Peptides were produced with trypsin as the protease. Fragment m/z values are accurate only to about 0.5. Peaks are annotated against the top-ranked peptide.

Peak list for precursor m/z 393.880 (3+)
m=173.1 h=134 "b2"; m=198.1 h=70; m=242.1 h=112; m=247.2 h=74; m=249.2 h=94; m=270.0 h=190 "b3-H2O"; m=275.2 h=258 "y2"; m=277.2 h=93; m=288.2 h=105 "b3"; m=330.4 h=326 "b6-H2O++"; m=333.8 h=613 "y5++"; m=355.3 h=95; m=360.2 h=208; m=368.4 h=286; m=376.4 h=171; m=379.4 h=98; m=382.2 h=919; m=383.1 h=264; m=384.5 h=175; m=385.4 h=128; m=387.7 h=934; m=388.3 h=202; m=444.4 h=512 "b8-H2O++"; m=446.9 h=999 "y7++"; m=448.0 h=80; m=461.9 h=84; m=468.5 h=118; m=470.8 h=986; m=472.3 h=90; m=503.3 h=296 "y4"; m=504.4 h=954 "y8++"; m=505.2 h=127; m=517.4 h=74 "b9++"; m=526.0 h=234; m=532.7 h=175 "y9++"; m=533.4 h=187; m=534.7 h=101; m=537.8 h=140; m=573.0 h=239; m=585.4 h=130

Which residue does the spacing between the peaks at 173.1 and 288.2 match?
Gap 115.1: aspartate (D), residue mass 115.0.

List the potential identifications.
DGDLIYIDKK
Match confidence: 99%